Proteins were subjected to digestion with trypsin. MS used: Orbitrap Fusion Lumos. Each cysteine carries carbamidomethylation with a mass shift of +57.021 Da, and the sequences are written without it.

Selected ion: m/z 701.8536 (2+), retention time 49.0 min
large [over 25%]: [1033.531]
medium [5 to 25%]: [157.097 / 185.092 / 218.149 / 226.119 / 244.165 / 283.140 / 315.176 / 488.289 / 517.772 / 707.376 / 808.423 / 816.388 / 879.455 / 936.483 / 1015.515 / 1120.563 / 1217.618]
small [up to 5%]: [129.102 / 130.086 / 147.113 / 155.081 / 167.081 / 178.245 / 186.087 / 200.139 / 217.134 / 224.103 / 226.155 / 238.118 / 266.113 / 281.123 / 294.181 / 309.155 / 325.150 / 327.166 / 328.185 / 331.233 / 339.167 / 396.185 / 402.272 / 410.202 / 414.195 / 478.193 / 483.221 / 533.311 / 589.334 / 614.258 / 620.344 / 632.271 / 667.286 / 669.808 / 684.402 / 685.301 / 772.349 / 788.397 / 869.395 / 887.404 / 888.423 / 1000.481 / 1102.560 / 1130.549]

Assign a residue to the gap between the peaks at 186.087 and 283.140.
The difference is 97.053, which corresponds to proline (P), residue mass 97.053.

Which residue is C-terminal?
K (lysine).

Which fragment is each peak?
y1-H2O 129.102 | y1-NH3 130.086 | y1 147.113 | int PG 155.081 | int PS-CO 157.097 | int PS-H2O 167.081 | int PS 185.092 | b2 186.087 | y2-H2O 200.139 | y2 218.149 | int PGA 226.119 | b3-NH3 266.113 | b3 283.140 | int PGAT 327.166 | y3 331.233 | int PSPG 339.167 | y4 402.272 | int PSPGA 410.202 | int PGATS 414.195 | y5 533.311 | y6 620.344 | y7 707.376 | y8 808.423 | y9 879.455 | y10 936.483 | y11-H2O 1015.515 | y11 1033.531 | y12-H2O 1102.560 | y12 1120.563 | y13 1217.618

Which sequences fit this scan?
NAPSPGATSSMAIAK, confident, 99%

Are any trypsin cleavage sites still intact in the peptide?
None present.

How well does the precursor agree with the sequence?
theoretical_mz=701.8534; error=+0.3 ppm.

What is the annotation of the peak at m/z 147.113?
m/z 147.113 is y1: the last residue (K), charge 1+.